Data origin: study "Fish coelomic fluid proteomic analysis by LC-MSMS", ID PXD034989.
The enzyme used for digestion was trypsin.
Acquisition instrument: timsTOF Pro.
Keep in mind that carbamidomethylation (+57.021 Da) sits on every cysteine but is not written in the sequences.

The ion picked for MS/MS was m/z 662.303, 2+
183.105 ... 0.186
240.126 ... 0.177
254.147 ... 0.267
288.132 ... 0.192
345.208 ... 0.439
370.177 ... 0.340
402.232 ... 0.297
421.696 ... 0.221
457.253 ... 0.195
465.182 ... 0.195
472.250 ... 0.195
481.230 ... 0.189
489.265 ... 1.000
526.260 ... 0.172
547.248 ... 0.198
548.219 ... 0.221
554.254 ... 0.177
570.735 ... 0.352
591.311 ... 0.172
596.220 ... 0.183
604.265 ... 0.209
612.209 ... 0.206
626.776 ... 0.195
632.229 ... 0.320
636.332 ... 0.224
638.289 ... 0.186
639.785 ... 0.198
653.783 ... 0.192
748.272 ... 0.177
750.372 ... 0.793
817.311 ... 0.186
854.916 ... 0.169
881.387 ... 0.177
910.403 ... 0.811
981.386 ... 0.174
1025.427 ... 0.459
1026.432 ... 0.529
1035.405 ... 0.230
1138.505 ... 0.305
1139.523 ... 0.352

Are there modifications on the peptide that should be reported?
Nope.

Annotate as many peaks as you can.
345.21 [y3], 402.23 [y4], 489.27 [y5], 626.78 [y11^2], 636.33 [y6], 653.78 [precursor-NH3^2], 750.37 [y7], 817.31 [b7-H2O], 910.40 [y8], 1025.43 [y9], 1026.43 [y9 iso1], 1138.51 [y10]

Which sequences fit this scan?
ANLDCNFSGPTK (prob. 0.99)